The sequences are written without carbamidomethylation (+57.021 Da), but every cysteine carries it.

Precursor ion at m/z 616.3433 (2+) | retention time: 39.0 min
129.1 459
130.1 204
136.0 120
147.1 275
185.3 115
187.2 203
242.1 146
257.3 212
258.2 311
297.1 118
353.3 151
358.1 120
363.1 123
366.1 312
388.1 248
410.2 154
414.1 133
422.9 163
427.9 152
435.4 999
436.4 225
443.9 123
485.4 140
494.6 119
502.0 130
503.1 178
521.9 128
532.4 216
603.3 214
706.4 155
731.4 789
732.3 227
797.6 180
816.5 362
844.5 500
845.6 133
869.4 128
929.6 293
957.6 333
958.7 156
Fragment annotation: 129.1 = a1, 136.0 = Y immonium, 147.1 = y1, 257.3 = y2-H2O, 258.2 = y2-NH3, 366.1 = b6^2+, 388.1 = y3, 422.9 = b7^2+, 435.4 = b3, 436.4 = b3 iso1, 532.4 = b4, 603.3 = b5, 731.4 = b6, 732.3 = b6 iso1, 797.6 = y7, 844.5 = b7, 845.6 = b7 iso1, 957.6 = b8, 958.7 = b8 iso1
Sequence: RYDPAQILQK, probability 99%
Modified residues: none; Theoretical neutral mass: 1230.6721 Da; Error: -0.0 ppm; Share of listed intensity explained: 64%; Protein: FAD-binding PCMH-type domain-containing protein (FOXG_13243, A0A0J9VUG9); Location: 464-473; Species: Fusarium oxysporum; Observed mass: 1230.672 Da; Stretches of unproven order: R1-D3

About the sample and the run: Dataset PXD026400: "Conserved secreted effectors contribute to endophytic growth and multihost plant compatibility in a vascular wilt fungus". Species sampled: Fusarium oxysporum f. sp. lycopersici 4287. The sample: strain: 4287; extract: secreted proteins, 3 kDa cutoff concentrate, in-gel trypsin digest. Digestion enzyme: trypsin. Which instrument? LTQ Orbitrap Elite. Fragments were measured at unit resolution, so match them within 0.5 m/z.